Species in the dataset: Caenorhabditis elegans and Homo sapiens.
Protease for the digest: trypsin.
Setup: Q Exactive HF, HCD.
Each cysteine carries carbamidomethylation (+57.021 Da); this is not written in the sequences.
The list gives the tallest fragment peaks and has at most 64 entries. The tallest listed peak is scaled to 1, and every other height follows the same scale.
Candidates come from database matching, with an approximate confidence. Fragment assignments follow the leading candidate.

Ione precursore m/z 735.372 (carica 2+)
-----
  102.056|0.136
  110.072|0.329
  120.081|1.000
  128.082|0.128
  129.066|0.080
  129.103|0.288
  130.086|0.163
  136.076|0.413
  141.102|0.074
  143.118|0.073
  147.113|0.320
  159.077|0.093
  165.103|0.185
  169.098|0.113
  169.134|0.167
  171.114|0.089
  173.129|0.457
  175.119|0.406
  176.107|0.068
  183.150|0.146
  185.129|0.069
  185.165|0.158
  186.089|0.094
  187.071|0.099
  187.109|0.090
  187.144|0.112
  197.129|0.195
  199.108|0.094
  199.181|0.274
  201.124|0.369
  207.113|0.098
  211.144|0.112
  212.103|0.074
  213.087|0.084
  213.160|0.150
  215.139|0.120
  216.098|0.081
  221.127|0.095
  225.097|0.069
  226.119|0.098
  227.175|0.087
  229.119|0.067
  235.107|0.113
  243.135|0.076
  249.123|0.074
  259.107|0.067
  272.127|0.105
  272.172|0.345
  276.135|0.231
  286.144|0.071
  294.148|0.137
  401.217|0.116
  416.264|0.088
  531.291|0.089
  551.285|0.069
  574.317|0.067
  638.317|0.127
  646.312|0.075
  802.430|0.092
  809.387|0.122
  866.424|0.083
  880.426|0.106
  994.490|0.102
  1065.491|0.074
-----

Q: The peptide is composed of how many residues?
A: 13 residues.

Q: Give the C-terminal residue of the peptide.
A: K = lysine.

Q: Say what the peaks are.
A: 120.081 (F immonium), 129.103 (y1-H2O+), 130.086 (y1-NH3+), 147.113 (y1+), 173.129 (a2+), 201.124 (b2+), 294.148 (y2+), 551.285 (y5+), 574.317 (y6-CH4SO+), 638.317 (y6+), 802.430 (y8-CH4SO+), 866.424 (y8+), 994.490 (y9+)

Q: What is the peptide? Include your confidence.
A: {"SIFQQDLSGSLM(ox)K": "99%"}